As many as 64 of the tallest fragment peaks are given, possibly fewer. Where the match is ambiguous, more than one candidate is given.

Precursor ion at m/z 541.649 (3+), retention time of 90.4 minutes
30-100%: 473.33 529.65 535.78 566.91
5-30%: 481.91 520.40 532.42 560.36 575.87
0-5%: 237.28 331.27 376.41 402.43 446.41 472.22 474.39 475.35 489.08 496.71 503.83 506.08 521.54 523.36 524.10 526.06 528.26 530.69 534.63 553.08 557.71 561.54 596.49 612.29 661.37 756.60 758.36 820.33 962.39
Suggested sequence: (+229.16)-WYIQAATSPK(+229.16) (0.99)
Chemical formula: C71[13C]8H121N15[15N]2O19
Intensity explained: 78%
Bond coverage: 5 of 9
Residues whose order the peaks leave open: W1-A5
Identified fragments: 237.28 -> y2++ | 376.41 -> y1 | 446.41 -> b5++ | 473.33 -> y2 | 474.39 -> y2 13C | 481.91 -> b6++ | 532.42 -> b7++ | 535.78 -> prec-H2O+++ | 560.36 -> y3 | 561.54 -> y3 13C | 566.91 -> b8-H2O++ | 575.87 -> b8++ | 661.37 -> y4

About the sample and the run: The sample originates from Mus musculus. The proteins were cleaved with trypsin. Dissociation method: CID. Expect fragment mass errors of up to 0.5 m/z.